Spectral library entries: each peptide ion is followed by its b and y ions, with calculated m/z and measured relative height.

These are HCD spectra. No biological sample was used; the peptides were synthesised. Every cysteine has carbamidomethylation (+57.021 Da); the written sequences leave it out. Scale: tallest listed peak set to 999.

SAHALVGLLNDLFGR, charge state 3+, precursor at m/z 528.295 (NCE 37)
(175.1190,190) = y1
(232.1404,250) = y2
(296.1353,280) = b3
(318.6768,10) = b7++
(367.1725,639) = b4
(375.2189,10) = b8++
(379.2088,759) = y3
(480.2565,450) = b5
(492.2929,799) = y4
(546.2958,10) = b11++
(579.3250,260) = b6
(607.3198,509) = y5
(636.3464,939) = b7
(721.3628,999) = y6
(749.4304,440) = b8
(834.4468,220) = y7
(862.5145,40) = b9
(1004.5524,20) = y9
(1091.5844,30) = b11

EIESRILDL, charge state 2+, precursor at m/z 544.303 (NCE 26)
(132.1019,350) = y1
(243.1339,200) = b2
(247.1288,749) = y2
(360.2129,60) = y3
(364.7005,20) = b6++
(372.1765,20) = b3
(423.2400,40) = y7++
(478.7560,40) = b8++
(479.7820,30) = y8++
(615.3097,40) = b5
(629.3981,80) = y5
(716.4301,410) = y6
(728.3937,90) = b6
(841.4778,270) = b7
(845.4727,999) = y7
(956.5048,140) = b8
(958.5568,20) = y8

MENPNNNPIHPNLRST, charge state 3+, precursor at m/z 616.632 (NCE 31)
(104.0524,210) = immonium M
(120.0655,10) = y1
(261.0904,559) = b2
(344.1928,70) = y6++
(363.1987,20) = y3
(375.1333,220) = b3
(412.7223,110) = y7++
(469.2643,10) = y8++
(476.2827,20) = y4
(517.7907,220) = y9++
(574.8122,70) = y10++
(590.3256,30) = y5
(631.8336,130) = y11++
(687.3784,669) = y6
(688.8551,170) = y12++
(737.3815,999) = y13++
(794.4030,300) = y14++
(814.3148,10) = b7
(824.4373,250) = y7
(858.9243,70) = y15++
(864.9153,120) = b15++
(937.5214,20) = y8
(1034.5741,160) = y9
(1148.6171,30) = y10
(1262.6600,30) = y11

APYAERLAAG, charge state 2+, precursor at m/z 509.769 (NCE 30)
(147.0764,90) = y2
(169.0972,250) = b2
(218.1135,10) = y3
(332.1605,100) = b3
(344.6743,20) = b6++
(401.2163,170) = b7++
(403.1976,30) = b4
(425.7245,30) = y8++
(436.7349,210) = b8++
(472.2534,60) = b9++
(474.2509,999) = y9++
(487.2987,50) = y5
(616.3413,170) = y6
(687.3784,539) = y7
(801.4254,40) = b7
(850.4418,639) = y8
(872.4625,60) = b8
(947.4945,60) = y9

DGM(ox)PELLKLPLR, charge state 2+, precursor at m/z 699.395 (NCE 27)
(173.0557,30) = b2
(175.1190,80) = y1
(320.0911,280) = b3
(385.2558,280) = y3
(426.8051,20) = y7++
(491.3264,10) = y8++
(498.3398,220) = y4
(539.8528,999) = y9++
(546.1865,60) = b5
(613.3705,100) = y10++
(626.4348,240) = y5
(641.8812,300) = y11++
(659.2705,80) = b6
(739.5189,220) = y6
(772.3546,70) = b7
(852.6029,130) = y7
(981.6455,40) = y8
(1013.5336,70) = b9
(1078.6982,579) = y9
(1223.6704,20) = b11